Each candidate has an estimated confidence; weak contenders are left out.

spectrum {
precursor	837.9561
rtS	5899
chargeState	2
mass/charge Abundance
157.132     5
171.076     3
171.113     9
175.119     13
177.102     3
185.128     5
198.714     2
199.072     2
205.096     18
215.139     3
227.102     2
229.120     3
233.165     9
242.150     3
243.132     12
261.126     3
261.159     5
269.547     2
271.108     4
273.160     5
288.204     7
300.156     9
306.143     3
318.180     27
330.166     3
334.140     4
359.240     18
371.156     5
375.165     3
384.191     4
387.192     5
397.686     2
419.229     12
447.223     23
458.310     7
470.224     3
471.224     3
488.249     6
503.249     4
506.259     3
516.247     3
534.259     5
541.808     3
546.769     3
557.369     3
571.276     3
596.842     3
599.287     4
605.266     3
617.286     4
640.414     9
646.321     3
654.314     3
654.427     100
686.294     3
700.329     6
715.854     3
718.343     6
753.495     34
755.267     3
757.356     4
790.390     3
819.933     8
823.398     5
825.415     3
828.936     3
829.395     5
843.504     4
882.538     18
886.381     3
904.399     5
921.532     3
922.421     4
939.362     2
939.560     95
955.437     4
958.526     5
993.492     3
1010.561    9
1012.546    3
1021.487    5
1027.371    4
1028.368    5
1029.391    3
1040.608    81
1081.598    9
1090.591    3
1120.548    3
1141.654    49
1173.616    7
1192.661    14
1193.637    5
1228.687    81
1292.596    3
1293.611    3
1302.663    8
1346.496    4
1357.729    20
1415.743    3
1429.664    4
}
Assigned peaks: y1 +R (175.119); y2 +I (288.204); y3 +A (359.240); y4 +V (458.310); y5 +V (557.369); y6 +P (654.427); y7 +V (753.495); y8 +E (882.538); y9 +G (939.560); y10 +T (1040.608); y11 +T (1141.654); y12 +S (1228.687); y13 +E (1357.729); b2 +FG (205.096); b3 +L (318.180); b4 +E (447.223); b5 +S (534.259); b9 (922.421); b10 +V (1021.487); b5-H2O (516.247); b6-H2O (617.286); b7-H2O (718.343); b9-H2O (904.399); a2 (177.102); a4 (419.229); a5 (506.259); a10 (993.492); internal AI-CO (157.132); internal GL (171.113); internal AI (185.128); internal LE-CO (215.139); internal EV (229.120); internal LE (243.132); internal GLE (300.156); internal LES (330.166)
Candidate peptides: {"FGLESTTGEVPVVAIR": "99%"}
Molecular formula: C75H123N19O24
Theoretical neutral mass: 1673.8988 Da
Intensity explained: 72%
Specificity: one end was not made by the enzyme
Stretches of unproven order: F1-G2

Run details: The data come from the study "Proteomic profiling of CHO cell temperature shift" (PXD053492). Sample from Cricetulus griseus. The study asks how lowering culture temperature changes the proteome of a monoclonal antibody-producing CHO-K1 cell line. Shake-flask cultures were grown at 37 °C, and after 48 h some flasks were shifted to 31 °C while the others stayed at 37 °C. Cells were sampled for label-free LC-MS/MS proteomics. Recorded for this sample: strain: CHO-K1 (monoclonal antibody producing); material: cells; medium: SFM-II; treatment: temperature shift to 31 °C. The protease here was trypsin. Spectra were acquired by HCD fragmentation; the instrument was Orbitrap Eclipse.